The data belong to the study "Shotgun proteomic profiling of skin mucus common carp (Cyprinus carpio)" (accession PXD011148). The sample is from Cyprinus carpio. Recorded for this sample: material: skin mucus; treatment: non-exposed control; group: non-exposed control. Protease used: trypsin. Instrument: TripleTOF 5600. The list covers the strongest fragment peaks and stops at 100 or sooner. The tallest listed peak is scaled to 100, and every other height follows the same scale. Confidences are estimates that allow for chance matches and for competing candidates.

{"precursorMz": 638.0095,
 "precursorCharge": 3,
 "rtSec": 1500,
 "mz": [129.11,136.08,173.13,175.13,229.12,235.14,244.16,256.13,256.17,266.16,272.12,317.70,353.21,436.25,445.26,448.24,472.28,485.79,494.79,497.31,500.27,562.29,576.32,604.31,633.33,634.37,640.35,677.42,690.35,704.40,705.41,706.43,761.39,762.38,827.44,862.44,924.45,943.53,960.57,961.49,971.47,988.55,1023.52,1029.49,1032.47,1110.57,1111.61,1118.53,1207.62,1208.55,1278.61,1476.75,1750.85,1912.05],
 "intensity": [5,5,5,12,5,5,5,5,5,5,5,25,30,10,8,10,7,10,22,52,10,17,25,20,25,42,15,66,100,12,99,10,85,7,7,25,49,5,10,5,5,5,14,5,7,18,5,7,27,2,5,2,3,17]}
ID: RIAVGHAPSVYAGAGGSSVR
Match probability: 0.99
Other candidates: none in contention
Error: -0.4 ppm; Bonds covered: 11 of 19; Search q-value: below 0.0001; Measured neutral mass: 1911.007 Da
Fragment ions: y4 (448.24) | y6 (562.29) | y7 (633.33) | y8 (690.35) | y9 (761.39) | y10 (924.45) | y11 (1023.52) | y12 (1110.57) | y13 (1207.62) | y13^2 (604.31) | b5 (497.31) | b6 (634.37) | b6^2 (317.70) | b7 (705.41) | b7^2 (353.21) | b10^2 (494.79) | b11^2 (576.32) | b13^2 (640.35) | b9-H2O^2 (436.25) | b10-H2O^2 (485.79) | a7 (677.42) | int. APS (256.13) | immonium Y (136.08)